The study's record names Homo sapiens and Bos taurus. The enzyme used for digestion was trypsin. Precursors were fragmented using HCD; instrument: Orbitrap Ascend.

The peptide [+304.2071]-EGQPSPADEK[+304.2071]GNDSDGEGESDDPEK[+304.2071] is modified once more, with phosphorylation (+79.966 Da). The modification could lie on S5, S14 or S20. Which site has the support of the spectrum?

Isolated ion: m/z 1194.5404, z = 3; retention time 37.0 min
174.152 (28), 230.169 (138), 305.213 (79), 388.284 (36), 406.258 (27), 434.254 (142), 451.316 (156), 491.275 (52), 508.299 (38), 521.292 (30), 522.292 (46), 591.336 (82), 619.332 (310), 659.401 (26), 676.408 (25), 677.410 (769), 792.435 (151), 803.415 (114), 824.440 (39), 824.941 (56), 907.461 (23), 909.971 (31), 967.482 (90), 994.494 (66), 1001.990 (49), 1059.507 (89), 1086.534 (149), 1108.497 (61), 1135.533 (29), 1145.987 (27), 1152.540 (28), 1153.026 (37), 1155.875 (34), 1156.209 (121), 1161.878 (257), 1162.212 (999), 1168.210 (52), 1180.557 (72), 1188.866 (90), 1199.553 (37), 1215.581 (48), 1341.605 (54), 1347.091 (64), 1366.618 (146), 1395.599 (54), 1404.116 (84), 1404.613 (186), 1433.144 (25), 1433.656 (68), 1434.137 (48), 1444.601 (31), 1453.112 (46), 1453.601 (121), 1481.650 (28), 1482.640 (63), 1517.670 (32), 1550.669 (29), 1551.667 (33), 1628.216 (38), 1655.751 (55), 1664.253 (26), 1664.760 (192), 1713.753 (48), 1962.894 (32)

The modification sits at S14, so the peptide is [+304.2071]-EGQPSPADEK[+304.2071]GNDS[+79.9663]DGEGESDDPEK[+304.2071]. Localization to S14 is in line with y6 at 994.494, y8 at 1180.557 and y10 at 1366.618; localization to S20 is not. Localization to S14 is in line with b5 at 803.415, b13^2+ at 967.482 and b8 at 1086.534; localization to S5 is not.

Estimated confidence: very high
Peak labels: 305.213 is whole tag, 406.258 is a1, 434.254 is b1, 451.316 is y1, 491.275 is b2, 591.336 is a3, 619.332 is b3, 659.401 is y3-H2O, 677.410 is y3, 792.435 is y4, 803.415 is b5, 824.440 is b10^2+, 824.941 is b10^2+ isotope, 907.461 is y5, 909.971 is b12^2+, 967.482 is b13^2+, 994.494 is y6, 1001.990 is b14-H3PO4^2+, 1059.507 is b15-H3PO4^2+, 1086.534 is b8, 1108.497 is b15^2+, 1152.540 is b17-H3PO4^2+, 1161.878 is parent-H3PO4^3+, 1162.212 is parent-H3PO4^3+ isotope, 1180.557 is y8, 1188.866 is parent-NH3^3+, 1199.553 is y17-H3PO4^2+, 1215.581 is b9, 1366.618 is y10, 1395.599 is b21^2+, 1404.116 is b22-H3PO4^2+, 1404.613 is b22-H3PO4^2+ isotope, 1433.144 is y22-H3PO4^2+, 1433.656 is y22-H3PO4^2+ isotope, 1453.112 is b22^2+, 1481.650 is y11, 1550.669 is y12-H3PO4, 1551.667 is y12-H3PO4 isotope